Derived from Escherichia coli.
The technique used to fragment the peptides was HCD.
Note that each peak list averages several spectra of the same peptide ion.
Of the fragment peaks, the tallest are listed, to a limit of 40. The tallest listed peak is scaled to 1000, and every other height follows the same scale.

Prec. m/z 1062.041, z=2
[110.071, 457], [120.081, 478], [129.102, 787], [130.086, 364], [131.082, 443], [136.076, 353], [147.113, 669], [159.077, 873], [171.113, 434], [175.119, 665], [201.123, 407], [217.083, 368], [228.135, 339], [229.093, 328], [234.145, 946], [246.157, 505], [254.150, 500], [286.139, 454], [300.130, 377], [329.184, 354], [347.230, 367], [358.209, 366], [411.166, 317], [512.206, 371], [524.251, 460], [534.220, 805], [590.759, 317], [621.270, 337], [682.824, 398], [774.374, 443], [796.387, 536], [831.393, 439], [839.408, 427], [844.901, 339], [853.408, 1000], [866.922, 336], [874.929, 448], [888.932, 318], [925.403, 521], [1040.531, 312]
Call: SALGTLNEQDLLALNNALSK + a potassium ion in place of a proton (+37.956 Da) (site open)
Match confidence: 0.90
Also possible: none
Protein: Outer membrane protein TolC (tolC, P02930); Protein's organism: Escherichia coli
Peak labels: 234.145: y2 | 159.077: b2 | 129.102: y1-H2O | 147.113: y1 | 254.150: b3-H2O | 131.082: a2 | 300.130: int. NNA | 347.230: y3 | 130.086: y1-NH3 | 329.184: b4